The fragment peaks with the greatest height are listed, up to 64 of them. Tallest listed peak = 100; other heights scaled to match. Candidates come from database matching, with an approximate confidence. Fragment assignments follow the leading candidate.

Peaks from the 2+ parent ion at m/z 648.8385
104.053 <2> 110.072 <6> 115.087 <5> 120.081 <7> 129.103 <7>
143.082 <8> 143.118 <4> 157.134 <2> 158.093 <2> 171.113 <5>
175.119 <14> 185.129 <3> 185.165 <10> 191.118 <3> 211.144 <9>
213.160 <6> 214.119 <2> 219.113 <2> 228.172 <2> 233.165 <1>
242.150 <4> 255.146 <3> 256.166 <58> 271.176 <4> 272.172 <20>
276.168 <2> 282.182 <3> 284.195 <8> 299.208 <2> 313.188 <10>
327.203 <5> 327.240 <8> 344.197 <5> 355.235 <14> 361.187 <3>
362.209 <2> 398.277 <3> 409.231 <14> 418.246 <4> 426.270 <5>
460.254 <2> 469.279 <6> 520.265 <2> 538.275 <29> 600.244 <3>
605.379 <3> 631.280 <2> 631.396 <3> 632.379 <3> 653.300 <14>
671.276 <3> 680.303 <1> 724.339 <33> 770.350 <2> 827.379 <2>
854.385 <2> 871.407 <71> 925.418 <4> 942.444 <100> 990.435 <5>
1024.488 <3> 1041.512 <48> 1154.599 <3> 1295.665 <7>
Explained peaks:
175.12 → y1 +R
272.17 → y2 +P
409.23 → y3 +H
538.28 → y4 +E
653.30 → y5 +D
724.34 → y6 +A
871.41 → y7 +F
942.44 → y8 +A
1041.51 → y9 +V
1154.60 → y10 +I
143.08 → b2 +AA
256.17 → b3 +I
355.24 → b4 +V
426.27 → b5 +A
158.09 → y1-NH3
255.15 → y2-NH3
520.27 → y4-H2O
854.39 → y7-NH3
925.42 → y8-NH3
1024.49 → y9-NH3
115.09 → a2
228.17 → a3
327.24 → a4
398.28 → a5
143.12 → internal VA-CO
157.13 → internal AI-CO
171.11 → internal VA
185.13 → internal AI
185.17 → internal IV-CO
191.12 → internal AF-CO
213.16 → internal IV
219.11 → internal AF
284.20 → internal AIV
110.07 → imm H
120.08 → imm F
Hits:
1. AAIVAFADEHPR | 99%
PTMs: none
Chemical formula: C58H89N17O17
Cleavages seen: 10 of 11
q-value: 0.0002
Source protein: Uncharacterized protein (SRIMR7_00095, A0ABY3YRR4)
Organism: Streptomyces rimosus
Observed mass: 1295.662 Da
Residues the ladder does not order: none

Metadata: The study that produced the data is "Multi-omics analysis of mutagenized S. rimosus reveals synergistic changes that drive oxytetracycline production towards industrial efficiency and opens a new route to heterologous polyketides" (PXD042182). Organism of origin: Streptomyces rimosus subsp. rimosus. Experimental condition: material: cells. Digestion: trypsin. Acquired on Q Exactive HF. Peaks come from MaxQuant's processed lists, in which most multiply charged fragments are given as 1+.